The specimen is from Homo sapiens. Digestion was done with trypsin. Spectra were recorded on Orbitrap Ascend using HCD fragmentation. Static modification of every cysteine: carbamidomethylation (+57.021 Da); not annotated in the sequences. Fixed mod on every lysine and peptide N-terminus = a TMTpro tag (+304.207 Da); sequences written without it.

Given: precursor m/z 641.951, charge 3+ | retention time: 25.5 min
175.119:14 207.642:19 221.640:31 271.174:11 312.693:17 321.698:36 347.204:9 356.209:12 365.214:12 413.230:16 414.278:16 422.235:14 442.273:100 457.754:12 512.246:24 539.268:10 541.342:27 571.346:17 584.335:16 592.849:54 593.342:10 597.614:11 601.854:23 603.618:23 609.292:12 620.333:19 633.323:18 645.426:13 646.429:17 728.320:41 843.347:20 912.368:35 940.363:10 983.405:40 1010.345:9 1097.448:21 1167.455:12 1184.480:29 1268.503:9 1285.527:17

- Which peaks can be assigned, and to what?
  y1 = 175.119, y4 = 512.246, y6 = 728.320, y7 = 843.347, y8 = 1010.345, b1 = 442.273, b1^2 = 221.640, b2 = 541.342, b2^2 = 271.174, b3^2 = 321.698, b4^2 = 365.214, b5^2 = 422.235, b6^2 = 457.754, y8-98 = 912.368, y9-98 = 983.405, y10-98 = 1097.448, y11-98 = 1184.480, y12-98 = 1285.527, b3-18^2 = 312.693, b4-18^2 = 356.209, b5-18^2 = 413.230, a1 = 414.278, prec-98^3 = 609.292

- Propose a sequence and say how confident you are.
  {"HVTSNAS(ph)DSESSYR": "99%"}

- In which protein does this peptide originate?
  Disks large homolog 1 (DLG1, Q12959), residues 681 to 694.

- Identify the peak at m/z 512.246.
  The peak at m/z 512.246 is the ion y4, which here means the last 4 residues (SSYR), charge 1+.